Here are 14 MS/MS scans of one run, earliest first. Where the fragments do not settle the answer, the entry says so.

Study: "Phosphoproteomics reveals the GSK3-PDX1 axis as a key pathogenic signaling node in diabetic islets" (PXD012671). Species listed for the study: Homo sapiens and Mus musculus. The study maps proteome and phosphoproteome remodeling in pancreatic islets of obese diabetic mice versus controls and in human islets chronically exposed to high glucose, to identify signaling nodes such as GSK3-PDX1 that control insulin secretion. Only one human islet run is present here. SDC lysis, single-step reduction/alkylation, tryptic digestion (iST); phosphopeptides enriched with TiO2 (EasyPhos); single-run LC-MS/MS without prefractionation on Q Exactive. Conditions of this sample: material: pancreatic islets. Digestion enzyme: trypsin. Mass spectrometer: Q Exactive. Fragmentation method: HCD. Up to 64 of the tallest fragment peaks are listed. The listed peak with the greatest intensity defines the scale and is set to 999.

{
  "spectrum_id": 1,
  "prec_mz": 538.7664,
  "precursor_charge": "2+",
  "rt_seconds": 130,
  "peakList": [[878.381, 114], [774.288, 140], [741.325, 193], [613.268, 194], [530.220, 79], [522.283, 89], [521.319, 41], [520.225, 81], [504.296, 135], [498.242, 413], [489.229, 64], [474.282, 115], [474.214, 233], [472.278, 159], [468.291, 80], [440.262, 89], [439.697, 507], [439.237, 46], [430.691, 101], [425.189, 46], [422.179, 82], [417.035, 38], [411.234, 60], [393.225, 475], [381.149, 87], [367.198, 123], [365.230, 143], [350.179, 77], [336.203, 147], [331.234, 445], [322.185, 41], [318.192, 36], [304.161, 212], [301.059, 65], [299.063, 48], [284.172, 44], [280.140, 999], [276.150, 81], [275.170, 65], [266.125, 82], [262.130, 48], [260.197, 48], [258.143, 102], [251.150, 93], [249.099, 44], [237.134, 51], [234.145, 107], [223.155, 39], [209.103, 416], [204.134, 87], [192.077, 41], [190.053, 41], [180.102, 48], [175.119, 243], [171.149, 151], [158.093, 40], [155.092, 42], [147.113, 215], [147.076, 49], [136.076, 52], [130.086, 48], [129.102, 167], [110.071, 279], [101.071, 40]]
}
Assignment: VVHQN[Deamidated]HGER (confidence 0.99)
Mods: deamidation on N5
Precursor error: +2.2 ppm
Observed mass: 1075.518 Da
Fragment assignments:
- y1, 175.119
- y2, 304.161
- y4, 498.242
- y5, 613.268
- y6, 741.325
- y7, 878.381
- y7 2+, 439.697
- y8 2+, 489.229
- b3, 336.203
- y1-NH3, 158.093
- y7-H2O 2+, 430.691
- b3-H2O, 318.192
- a2, 171.149
- HQN[Deamidated] internal, 381.149
- imm(Q), 101.071
- imm(H), 110.071

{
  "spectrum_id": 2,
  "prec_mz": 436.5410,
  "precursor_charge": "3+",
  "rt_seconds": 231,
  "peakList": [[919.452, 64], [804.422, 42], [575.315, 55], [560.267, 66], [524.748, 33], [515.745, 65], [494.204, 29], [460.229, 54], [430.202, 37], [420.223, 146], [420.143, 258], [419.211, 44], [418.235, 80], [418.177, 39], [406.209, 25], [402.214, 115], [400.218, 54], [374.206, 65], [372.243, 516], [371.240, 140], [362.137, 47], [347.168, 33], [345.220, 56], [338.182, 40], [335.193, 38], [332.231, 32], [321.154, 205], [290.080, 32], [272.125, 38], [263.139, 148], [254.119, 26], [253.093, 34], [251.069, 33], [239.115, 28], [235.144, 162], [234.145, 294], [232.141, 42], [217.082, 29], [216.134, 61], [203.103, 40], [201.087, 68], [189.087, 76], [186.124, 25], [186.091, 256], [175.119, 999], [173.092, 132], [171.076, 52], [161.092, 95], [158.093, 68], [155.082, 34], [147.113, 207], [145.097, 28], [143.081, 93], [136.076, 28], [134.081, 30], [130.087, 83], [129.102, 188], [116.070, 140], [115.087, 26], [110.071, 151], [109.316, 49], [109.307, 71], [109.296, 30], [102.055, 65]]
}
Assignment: STAEDTQNEGKK (confidence 0.90)
Mods: none
Precursor error: +0.8 ppm
Organism: Homo sapiens
Observed mass: 1306.601 Da
Fragment assignments:
- y1, 147.113
- y3, 332.231
- y5, 575.315
- y7, 804.422
- y8, 919.452
- y8 2+, 460.229
- y9 2+, 524.748
- y10 2+, 560.267
- b2, 189.087
- y1-H2O, 129.102
- y1-NH3, 130.087
- y9-H2O 2+, 515.745
- b2-H2O, 171.076
- a2, 161.092
- imm(E), 102.055

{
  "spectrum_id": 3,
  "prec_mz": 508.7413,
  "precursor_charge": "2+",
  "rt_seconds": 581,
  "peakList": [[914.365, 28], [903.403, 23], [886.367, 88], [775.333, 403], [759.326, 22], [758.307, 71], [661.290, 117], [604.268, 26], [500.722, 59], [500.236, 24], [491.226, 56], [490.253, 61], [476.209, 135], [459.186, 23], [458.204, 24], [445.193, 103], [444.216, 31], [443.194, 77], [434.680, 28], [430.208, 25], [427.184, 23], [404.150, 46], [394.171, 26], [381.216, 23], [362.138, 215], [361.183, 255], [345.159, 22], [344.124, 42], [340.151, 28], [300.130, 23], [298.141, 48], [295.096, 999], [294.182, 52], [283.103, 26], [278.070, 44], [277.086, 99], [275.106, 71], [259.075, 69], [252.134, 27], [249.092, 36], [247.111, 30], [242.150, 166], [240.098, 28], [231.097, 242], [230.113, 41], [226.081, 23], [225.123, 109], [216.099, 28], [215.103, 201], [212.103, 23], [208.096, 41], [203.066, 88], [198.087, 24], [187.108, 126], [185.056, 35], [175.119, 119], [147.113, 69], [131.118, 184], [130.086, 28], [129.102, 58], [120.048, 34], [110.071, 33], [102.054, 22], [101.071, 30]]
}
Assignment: LQNGQN[Deamidated]GER (confidence 0.99)
Mods: deamidation on N6
Precursor error: -0.2 ppm
Organism: Homo sapiens
Observed mass: 1015.468 Da
Fragment assignments:
- y1, 175.119
- y3, 361.183
- y4, 476.209
- y5, 604.268
- y6, 661.290
- y7, 775.333
- b2, 242.150
- y4-H2O, 458.204
- y4-NH3, 459.186
- y7-NH3, 758.307
- y8-NH3, 886.367
- y8-H2O 2+, 443.194
- b2-NH3, 225.123
- QNG internal, 300.130
- imm(Q), 101.071
- imm(E), 102.054

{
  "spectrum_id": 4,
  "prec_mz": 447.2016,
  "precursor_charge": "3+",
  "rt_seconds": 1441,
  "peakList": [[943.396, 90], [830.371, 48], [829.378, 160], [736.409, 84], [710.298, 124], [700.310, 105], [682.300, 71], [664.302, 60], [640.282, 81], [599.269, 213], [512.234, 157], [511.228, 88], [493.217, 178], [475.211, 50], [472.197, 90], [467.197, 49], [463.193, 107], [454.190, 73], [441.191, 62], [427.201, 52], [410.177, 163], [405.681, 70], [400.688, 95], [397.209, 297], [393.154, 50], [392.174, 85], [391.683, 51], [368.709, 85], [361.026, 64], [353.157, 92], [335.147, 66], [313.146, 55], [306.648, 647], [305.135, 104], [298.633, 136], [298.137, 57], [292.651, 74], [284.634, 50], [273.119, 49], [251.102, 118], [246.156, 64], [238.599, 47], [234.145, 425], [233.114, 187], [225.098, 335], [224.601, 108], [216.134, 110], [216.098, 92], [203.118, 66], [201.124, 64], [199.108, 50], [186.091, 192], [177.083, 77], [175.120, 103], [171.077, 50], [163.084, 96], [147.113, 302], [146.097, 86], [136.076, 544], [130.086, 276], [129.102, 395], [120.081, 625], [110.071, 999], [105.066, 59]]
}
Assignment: HSQGTFT[Dehydrated]SDYSK (confidence 0.75); HSQGT[Dehydrated]FTSDYSK (confidence 0.10)
Observed mass: 1338.583 Da
Fragment assignments, assuming the first:
- y1, 147.113
- y2, 234.145
- y3, 397.209
- y3 2+, 199.108
- y4, 512.234
- y5, 599.269
- y6, 682.300
- y7, 829.378
- b2, 225.098
- b3, 353.157
- b3 2+, 177.083
- b4, 410.177
- b5, 511.228
- b9, 943.396
- b9 2+, 472.197
- y1-H2O, 129.102
- y1-NH3, 130.086
- y2-H2O, 216.134
- y6-H2O, 664.302
- b3-H2O, 335.147
- b4-H2O, 392.174
- b4-NH3, 393.154
- b5-H2O, 493.217
- b6-H2O, 640.282
- b8-H2O 2+, 405.681
- b9-H2O 2+, 463.193
- T[Dehydrated]S internal, 171.077
- SQ internal, 216.098
- YS internal, 251.102
- SQG internal, 273.119
- imm(H), 110.071
- imm(F), 120.081
- imm(Y), 136.076

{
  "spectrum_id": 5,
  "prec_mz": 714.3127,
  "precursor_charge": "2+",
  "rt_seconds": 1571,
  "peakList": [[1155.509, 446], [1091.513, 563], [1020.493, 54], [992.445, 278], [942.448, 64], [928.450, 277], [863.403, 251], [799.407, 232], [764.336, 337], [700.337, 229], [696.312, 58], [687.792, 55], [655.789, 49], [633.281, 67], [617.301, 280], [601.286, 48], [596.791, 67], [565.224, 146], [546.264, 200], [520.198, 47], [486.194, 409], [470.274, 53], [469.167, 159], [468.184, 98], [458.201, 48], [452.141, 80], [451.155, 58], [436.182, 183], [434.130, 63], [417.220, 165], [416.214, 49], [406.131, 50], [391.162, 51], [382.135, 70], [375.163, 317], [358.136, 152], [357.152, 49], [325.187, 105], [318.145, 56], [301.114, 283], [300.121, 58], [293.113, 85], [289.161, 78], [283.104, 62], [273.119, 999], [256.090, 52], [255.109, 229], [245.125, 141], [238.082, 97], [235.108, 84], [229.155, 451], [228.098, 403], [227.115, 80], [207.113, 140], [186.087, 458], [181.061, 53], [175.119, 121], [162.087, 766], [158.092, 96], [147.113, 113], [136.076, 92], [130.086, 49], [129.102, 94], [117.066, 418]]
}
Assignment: [Carbamidomethyl]-SQYEVM[Oxidation]AEQNR (confidence 0.70)
Observed mass: 1426.611 Da
Fragment assignments:
- y1, 175.119
- y2, 289.161
- y3, 417.220
- y4, 546.264
- y5, 617.301
- y6, 764.336
- y7, 863.403
- y8, 992.445
- y9, 1155.509
- b2, 273.119
- b3, 436.182
- b4, 565.224
- y1-NH3, 158.092
- y6-CH4SO, 700.337
- y7-CH4SO, 799.407
- y8-CH4SO, 928.450
- y9-CH4SO, 1091.513
- y10-H2O 2+, 633.281
- b2-H2O, 255.109
- b2-NH3, 256.090
- a1, 117.066
- a2, 245.125
- imm(Y), 136.076

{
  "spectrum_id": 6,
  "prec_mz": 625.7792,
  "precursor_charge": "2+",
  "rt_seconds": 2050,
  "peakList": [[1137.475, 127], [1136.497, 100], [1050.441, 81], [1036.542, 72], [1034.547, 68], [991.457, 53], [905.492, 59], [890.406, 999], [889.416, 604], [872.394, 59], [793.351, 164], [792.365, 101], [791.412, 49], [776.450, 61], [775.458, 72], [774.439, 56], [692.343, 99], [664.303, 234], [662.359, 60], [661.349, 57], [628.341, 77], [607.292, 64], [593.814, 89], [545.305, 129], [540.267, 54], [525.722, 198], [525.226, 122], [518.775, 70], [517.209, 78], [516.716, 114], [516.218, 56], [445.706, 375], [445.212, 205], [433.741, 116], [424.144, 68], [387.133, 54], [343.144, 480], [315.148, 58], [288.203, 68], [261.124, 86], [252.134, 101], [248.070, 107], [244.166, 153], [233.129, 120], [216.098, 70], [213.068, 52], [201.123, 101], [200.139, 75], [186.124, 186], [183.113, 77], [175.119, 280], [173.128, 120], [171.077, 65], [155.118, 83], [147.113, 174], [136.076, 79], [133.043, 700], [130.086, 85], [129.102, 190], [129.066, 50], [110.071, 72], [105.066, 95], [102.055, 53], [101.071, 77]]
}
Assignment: ISC[Carbamidomethyl]PEGTN[Ammonia-loss]AYR (confidence 0.70)
Observed mass: 1249.544 Da
Fragment assignments:
- y1, 175.119
- y5, 607.292
- y6, 664.303
- y7, 793.351
- y8, 890.406
- y8 2+, 445.706
- y9, 1050.441
- y9 2+, 525.722
- y10, 1137.475
- b2, 201.123
- y8-H2O, 872.394
- y9-H2O 2+, 516.716
- y9-NH3 2+, 517.209
- b2-H2O, 183.113
- b3-H2O, 343.144
- a2, 173.128
- SC[Carbamidomethyl] internal, 248.070
- C[Carbamidomethyl]PE internal, 387.133
- imm(E), 102.055
- imm(C(cam)), 133.043
- imm(Y), 136.076

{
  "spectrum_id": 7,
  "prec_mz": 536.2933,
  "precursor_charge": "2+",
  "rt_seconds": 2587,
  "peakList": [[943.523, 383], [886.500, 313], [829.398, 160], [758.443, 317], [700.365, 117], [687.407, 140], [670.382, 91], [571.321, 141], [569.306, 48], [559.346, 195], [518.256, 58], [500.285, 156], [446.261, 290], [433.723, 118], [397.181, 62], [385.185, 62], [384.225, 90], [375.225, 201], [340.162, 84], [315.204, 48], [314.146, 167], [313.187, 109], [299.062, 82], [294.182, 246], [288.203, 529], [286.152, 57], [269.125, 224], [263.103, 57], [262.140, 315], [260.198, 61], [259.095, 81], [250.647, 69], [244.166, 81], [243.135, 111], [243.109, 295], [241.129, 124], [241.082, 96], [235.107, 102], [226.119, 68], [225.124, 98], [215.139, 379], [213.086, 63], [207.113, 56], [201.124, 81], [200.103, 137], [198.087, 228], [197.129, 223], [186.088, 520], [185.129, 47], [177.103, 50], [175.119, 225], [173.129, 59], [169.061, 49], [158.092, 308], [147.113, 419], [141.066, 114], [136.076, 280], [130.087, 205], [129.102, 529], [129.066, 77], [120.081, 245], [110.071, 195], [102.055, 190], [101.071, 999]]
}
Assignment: QNPTKGALN[Deamidated]K (confidence 0.60); QPNLLMIDK (confidence 0.35)
Observed mass: 1070.572 Da
Fragment assignments, assuming the first:
- y1, 147.113
- y2, 262.140
- y3, 375.225
- y4, 446.261
- y9, 943.523
- b2, 243.109
- b3, 340.162
- b5, 569.306
- y1-H2O, 129.102
- y1-NH3, 130.087
- a1, 101.071
- PTKG internal, 384.225

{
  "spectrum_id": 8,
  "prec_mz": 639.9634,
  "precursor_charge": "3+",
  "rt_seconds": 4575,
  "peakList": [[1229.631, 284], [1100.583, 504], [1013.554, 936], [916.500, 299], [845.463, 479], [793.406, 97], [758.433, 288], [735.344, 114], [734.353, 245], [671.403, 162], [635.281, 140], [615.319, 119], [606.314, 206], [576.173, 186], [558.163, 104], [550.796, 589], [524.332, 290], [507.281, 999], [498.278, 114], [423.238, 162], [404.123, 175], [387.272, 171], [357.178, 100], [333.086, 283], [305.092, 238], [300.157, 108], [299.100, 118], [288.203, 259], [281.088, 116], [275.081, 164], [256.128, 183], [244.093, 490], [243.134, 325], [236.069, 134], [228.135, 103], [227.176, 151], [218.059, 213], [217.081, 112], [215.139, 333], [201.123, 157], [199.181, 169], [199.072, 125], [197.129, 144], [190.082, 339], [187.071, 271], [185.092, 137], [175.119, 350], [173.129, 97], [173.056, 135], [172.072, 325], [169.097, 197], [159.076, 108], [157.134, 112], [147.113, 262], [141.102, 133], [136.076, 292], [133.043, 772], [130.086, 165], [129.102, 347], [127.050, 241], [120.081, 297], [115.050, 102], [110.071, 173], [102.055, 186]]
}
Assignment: N[Deamidated]GC[Carbamidomethyl]GGEIESPASSFHVLR (confidence 0.98)
Mods: deamidation on N1 and carbamidomethylation on C3
Precursor error: -0.2 ppm
Organism: Homo sapiens
Observed mass: 1916.868 Da
Fragment assignments:
- y1, 175.119
- y2, 288.203
- y3, 387.272
- y4, 524.332
- y5, 671.403
- y6, 758.433
- y7, 845.463
- y7 2+, 423.238
- y8, 916.500
- y9, 1013.554
- y9 2+, 507.281
- y10, 1100.583
- y10 2+, 550.796
- y11, 1229.631
- y11 2+, 615.319
- y15 2+, 793.406
- b2, 173.056
- b3, 333.086
- b6, 576.173
- y9-H2O 2+, 498.278
- y11-H2O 2+, 606.314
- b6-H2O, 558.163
- a3, 305.092
- GG internal, 115.050
- PA-CO internal, 141.102
- AS internal, 159.076
- PA internal, 169.097
- SP internal, 185.092
- GE internal, 187.071
- ES-H2O internal, 199.072
- EI-CO internal, 215.139
- ES internal, 217.081
- GC[Carbamidomethyl] internal, 218.059
- EI internal, 243.134
- GGE internal, 244.093
- SPA internal, 256.128
- GC[Carbamidomethyl]G internal, 275.081
- GEI internal, 300.157
- GGEI internal, 357.178
- C[Carbamidomethyl]GGE internal, 404.123
- imm(E), 102.055
- imm(H), 110.071
- imm(F), 120.081
- imm(C(cam)), 133.043

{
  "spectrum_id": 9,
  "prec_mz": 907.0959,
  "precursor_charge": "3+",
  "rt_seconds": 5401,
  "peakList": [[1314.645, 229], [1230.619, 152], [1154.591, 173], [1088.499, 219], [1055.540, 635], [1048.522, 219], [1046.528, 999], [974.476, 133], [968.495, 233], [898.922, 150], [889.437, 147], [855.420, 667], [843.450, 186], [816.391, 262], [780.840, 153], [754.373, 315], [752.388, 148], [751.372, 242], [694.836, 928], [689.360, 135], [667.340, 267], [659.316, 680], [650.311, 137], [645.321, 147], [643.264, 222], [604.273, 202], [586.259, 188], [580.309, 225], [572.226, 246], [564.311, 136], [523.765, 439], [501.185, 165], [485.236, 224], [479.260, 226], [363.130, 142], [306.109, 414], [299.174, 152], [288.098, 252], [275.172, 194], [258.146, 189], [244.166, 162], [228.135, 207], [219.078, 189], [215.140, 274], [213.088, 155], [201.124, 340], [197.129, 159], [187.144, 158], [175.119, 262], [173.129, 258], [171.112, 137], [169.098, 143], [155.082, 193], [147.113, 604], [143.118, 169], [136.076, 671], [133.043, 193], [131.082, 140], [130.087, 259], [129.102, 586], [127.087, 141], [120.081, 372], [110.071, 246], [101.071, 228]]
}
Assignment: SW[Dioxidation]GIGAPSSVNPGYC[Carbamidomethyl]VSLTSSTGFQK (confidence 0.90)
Mods: dioxidation on W2 and carbamidomethylation on C15
Precursor error: +2.3 ppm
Organism: Homo sapiens
Observed mass: 2718.266 Da
Fragment assignments:
- y1, 147.113
- y2, 275.172
- y4, 479.260
- y5, 580.309
- y6, 667.340
- y7, 754.373
- y8, 855.420
- y10, 1055.540
- y12, 1314.645
- y15 2+, 816.391
- b2, 306.109
- b3, 363.130
- b6, 604.273
- b11, 1088.499
- y1-H2O, 129.102
- y1-NH3, 130.087
- y2-NH3, 258.146
- y6-NH3, 650.311
- b2-H2O, 288.098
- b6-H2O, 586.259
- PG-CO internal, 127.087
- GI-CO internal, 143.118
- PG internal, 155.082
- AP internal, 169.098
- GI internal, 171.112
- SL-CO internal, 173.129
- LT-CO internal, 187.144
- LT-H2O internal, 197.129
- SL internal, 201.124
- LT internal, 215.140
- GIG internal, 228.135
- GIGA internal, 299.174
- PSSVN internal, 485.236
- imm(Q), 101.071
- imm(F), 120.081
- imm(C(cam)), 133.043
- imm(Y), 136.076

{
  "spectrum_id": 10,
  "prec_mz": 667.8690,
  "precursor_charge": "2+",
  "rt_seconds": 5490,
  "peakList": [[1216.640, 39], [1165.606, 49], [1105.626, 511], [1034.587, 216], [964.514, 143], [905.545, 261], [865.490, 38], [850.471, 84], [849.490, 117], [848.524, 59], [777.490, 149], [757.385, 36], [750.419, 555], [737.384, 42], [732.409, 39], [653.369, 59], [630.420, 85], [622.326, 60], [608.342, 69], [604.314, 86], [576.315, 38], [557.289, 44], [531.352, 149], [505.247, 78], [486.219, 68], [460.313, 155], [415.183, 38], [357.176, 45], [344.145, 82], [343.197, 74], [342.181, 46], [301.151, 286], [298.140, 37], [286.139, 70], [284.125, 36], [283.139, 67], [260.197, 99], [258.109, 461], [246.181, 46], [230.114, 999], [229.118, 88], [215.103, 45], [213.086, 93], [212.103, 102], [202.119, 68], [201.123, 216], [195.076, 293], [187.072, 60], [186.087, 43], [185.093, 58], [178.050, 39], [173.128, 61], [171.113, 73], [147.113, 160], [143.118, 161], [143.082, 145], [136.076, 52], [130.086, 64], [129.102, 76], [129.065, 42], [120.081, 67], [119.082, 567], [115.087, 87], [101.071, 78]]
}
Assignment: TQAEGAFVASLIK (confidence 0.99)
Mods: none
Precursor error: -0.5 ppm
Observed mass: 1333.723 Da
Fragment assignments:
- y1, 147.113
- y2, 260.197
- y4, 460.313
- y5, 531.352
- y6, 630.420
- y7, 777.490
- y8, 848.524
- y9, 905.545
- y10, 1034.587
- y11, 1105.626
- b2, 230.114
- b3, 301.151
- y1-H2O, 129.102
- y1-NH3, 130.086
- y12-H2O 2+, 608.342
- b2-H2O, 212.103
- b2-NH3, 213.086
- b3-H2O, 283.139
- b3-NH3, 284.125
- a2, 202.119
- GA internal, 129.065
- VA-CO internal, 143.118
- VA internal, 171.113
- SL-CO internal, 173.128
- EG internal, 187.072
- SL internal, 201.123
- AEG internal, 258.109
- imm(Q), 101.071
- imm(F), 120.081

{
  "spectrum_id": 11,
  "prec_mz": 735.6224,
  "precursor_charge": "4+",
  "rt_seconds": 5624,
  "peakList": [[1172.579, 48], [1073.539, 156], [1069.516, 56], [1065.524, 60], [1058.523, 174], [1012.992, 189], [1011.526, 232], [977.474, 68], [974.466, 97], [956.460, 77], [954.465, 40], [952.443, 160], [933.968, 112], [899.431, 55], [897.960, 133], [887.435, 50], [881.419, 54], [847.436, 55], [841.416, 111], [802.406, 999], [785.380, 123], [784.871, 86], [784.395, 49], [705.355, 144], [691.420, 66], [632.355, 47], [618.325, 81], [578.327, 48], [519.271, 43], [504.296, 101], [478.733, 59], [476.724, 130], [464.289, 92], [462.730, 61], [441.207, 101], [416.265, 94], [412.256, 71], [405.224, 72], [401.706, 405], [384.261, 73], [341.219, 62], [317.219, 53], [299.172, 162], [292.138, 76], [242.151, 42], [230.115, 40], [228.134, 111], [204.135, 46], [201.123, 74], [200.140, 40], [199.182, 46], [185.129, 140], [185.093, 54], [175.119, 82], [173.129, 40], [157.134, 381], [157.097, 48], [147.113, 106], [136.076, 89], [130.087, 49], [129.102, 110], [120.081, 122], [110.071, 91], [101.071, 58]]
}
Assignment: GPHLVQSD[Dehydrated]GTVPFWAHAGNAIPSSDQIR (confidence 0.25); GPHLVQSDGT[Dehydrated]VPFWAHAGNAIPSSDQIR (confidence 0.05); GPHLVQS[Dehydrated]DGTVPFWAHAGNAIPSSDQIR (confidence 0.05)
Observed mass: 2938.460 Da
Fragment assignments, assuming the first:
- y1, 175.119
- y3, 416.265
- y5, 618.325
- y6, 705.355
- y7, 802.406
- y7 2+, 401.706
- y17 2+, 933.968
- b3, 292.138
- b4, 405.224
- b5, 504.296
- b6, 632.355
- b10, 974.466
- b11, 1073.539
- b19 2+, 977.474
- b20 2+, 1012.992
- y7-H2O, 784.395
- y7-NH3, 785.380
- b10-H2O, 956.460
- b10-H2O 2+, 478.733
- PS-CO internal, 157.097
- AI-CO internal, 157.134
- TV-CO internal, 173.129
- PS internal, 185.093
- AI internal, 185.129
- VQ-CO internal, 200.140
- TV internal, 201.123
- VQ internal, 228.134
- QI internal, 242.151
- NAI internal, 299.172
- LVQ internal, 341.219
- imm(Q), 101.071
- imm(H), 110.071
- imm(F), 120.081

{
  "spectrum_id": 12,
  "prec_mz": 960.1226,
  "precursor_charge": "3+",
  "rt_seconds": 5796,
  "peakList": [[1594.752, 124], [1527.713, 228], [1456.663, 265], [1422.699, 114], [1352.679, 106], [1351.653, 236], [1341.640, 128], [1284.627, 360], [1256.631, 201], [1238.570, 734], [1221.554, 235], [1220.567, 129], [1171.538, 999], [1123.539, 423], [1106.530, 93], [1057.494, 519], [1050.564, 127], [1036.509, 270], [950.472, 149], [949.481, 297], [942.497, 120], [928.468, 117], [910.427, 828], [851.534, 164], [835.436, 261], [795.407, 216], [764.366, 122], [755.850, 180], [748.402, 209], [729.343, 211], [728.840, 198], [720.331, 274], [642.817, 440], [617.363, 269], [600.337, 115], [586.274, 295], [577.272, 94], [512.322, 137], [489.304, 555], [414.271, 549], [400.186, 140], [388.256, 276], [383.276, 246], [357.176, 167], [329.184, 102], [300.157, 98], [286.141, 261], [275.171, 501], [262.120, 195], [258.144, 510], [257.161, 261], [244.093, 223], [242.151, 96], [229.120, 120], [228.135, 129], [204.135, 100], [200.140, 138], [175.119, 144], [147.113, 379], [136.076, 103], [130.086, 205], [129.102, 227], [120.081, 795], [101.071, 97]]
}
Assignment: RLLED[Dehydrated]GEDFNLGDALDSSNSMQTIQK (confidence 0.65); RLLEDGE[Dehydrated]DFNLGDALDSSNSMQTIQK (confidence 0.15); RLLEDGED[Dehydrated]FNLGDALDSSNSMQTIQK (confidence 0.05)
Organism: Homo sapiens
Observed mass: 2877.346 Da
Fragment assignments, assuming the first:
- y1, 147.113
- y2, 275.171
- y3, 388.256
- y4, 489.304
- y5, 617.363
- y6, 748.402
- y7, 835.436
- y8, 949.481
- y9, 1036.509
- y10, 1123.539
- y11, 1238.570
- y12, 1351.653
- y13, 1422.699
- y15, 1594.752
- b3, 383.276
- b4, 512.322
- b7, 795.407
- b8, 910.427
- b9, 1057.494
- b10, 1171.538
- b10 2+, 586.274
- b11, 1284.627
- b11 2+, 642.817
- b12, 1341.640
- b13, 1456.663
- b13 2+, 728.840
- b14, 1527.713
- b14 2+, 764.366
- y1-H2O, 129.102
- y1-NH3, 130.086
- y2-H2O, 257.161
- y2-NH3, 258.144
- y5-NH3, 600.337
- y10-NH3, 1106.530
- y11-H2O, 1220.567
- y11-NH3, 1221.554
- b10-H2O 2+, 577.272
- b13-NH3 2+, 720.331
- b14-NH3 2+, 755.850
- a11, 1256.631
- NL-CO internal, 200.140
- NL internal, 228.135
- LD internal, 229.120
- IQ internal, 242.151
- GDA internal, 244.093
- FN internal, 262.120
- LGD internal, 286.141
- DAL internal, 300.157
- LGDA internal, 357.176
- NLGD internal, 400.186
- imm(Q), 101.071
- imm(F), 120.081
- b13 2+ M+1, 729.343

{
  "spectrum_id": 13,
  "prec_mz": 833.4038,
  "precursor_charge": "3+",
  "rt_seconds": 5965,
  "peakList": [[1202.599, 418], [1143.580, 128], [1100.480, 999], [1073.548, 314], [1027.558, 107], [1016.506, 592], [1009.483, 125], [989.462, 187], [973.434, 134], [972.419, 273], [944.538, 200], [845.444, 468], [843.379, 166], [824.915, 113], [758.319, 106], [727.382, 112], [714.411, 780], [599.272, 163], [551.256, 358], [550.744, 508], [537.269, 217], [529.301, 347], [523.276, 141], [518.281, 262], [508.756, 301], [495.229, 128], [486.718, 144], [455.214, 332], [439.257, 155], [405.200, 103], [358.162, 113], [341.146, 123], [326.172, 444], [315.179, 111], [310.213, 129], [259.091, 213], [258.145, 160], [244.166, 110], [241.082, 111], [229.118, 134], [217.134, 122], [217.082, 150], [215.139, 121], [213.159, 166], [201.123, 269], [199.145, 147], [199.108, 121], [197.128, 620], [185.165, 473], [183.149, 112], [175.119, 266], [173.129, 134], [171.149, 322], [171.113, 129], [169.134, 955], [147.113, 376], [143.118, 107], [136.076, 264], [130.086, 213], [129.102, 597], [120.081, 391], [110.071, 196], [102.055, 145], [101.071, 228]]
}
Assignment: [Carbamidomethyl]-VWAHYEEQPVEEVMPVLEEK (confidence 0.40); VWAH[Carbamidomethyl]YEEQPVEEVMPVLEEK (confidence 0.20)
Observed mass: 2497.190 Da
Fragment assignments, assuming the first:
- y1, 147.113
- y3, 405.200
- y4, 518.281
- y6, 714.411
- y7, 845.444
- y9, 1073.548
- y10, 1202.599
- b6, 843.379
- b7, 972.419
- b7 2+, 486.718
- b8, 1100.480
- b8 2+, 550.744
- b9 2+, 599.272
- y1-NH3, 130.086
- y2-H2O, 258.145
- a1, 129.102
- a2, 315.179
- PVL internal, 310.213
- PVE internal, 326.172
- VEE internal, 358.162
- PVLE internal, 439.257
- PVEE internal, 455.214
- imm(Q), 101.071
- imm(E), 102.055
- imm(H), 110.071
- imm(Y), 136.076

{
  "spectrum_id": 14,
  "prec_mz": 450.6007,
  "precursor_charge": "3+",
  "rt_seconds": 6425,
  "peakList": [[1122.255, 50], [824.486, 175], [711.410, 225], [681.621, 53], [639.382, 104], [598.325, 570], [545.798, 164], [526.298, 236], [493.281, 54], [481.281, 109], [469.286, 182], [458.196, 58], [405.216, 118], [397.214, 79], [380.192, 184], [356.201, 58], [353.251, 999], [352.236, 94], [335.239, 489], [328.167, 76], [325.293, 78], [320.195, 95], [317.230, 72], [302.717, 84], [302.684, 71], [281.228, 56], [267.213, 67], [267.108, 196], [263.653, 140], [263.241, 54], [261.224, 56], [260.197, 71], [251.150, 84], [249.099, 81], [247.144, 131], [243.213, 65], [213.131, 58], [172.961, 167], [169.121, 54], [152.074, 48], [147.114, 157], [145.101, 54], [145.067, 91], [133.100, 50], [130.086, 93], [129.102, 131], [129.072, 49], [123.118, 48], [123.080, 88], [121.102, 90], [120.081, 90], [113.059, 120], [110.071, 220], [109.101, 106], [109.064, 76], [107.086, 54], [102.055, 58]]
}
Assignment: M[Oxidation]LLLE[Dehydrated]ILHEIK (confidence 0.50)
Observed mass: 1348.780 Da
Fragment assignments:
- y1, 147.114
- y2, 260.197
- y4, 526.298
- y4 2+, 263.653
- y5, 639.382
- y5 2+, 320.195
- b5, 598.325
- b6, 711.410
- b8 2+, 481.281
- b9 2+, 545.798
- y1-H2O, 129.102
- y1-NH3, 130.086
- b3-H2O, 356.201
- b4-H2O, 469.286
- LHE internal, 380.192
- imm(E), 102.055
- imm(H), 110.071